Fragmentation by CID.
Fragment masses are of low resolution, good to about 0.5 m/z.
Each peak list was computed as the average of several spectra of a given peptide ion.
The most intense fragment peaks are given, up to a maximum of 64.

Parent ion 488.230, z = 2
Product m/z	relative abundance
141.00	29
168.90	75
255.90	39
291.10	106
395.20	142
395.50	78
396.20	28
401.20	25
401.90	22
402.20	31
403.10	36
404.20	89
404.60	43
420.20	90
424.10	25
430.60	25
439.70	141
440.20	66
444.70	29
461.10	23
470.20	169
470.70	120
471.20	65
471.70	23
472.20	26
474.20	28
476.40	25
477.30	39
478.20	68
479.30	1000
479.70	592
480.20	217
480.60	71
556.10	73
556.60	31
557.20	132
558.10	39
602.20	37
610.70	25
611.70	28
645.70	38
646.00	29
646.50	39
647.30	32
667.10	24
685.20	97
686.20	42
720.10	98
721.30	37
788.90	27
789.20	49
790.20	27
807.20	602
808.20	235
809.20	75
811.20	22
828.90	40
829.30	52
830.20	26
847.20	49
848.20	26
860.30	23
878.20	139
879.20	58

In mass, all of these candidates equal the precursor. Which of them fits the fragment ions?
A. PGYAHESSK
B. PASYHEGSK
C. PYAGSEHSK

B (PASYHEGSK).

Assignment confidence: confident
Marked peaks: 479.30 (parent-H2O++), 807.20 (y7), 808.20 (y7 13C), 395.20 (y7-H2O++), 439.70 (y8++), 878.20 (y8), 557.20 (y5), 291.10 (y3), 720.10 (y6), 685.20 (b6), 420.20 (y4), 404.20 (y7++), 168.90 (b2), 556.10 (b5), 879.20 (y8 13C), 829.30 (b8), 789.20 (y7-H2O), 686.20 (b6 13C), 558.10 (y5 13C), 255.90 (b3), 403.10 (y4-NH3), 141.00 (a2), 830.20 (b8 13C), 667.10 (b6-H2O), 860.30 (y8-H2O), 811.20 (b8-H2O)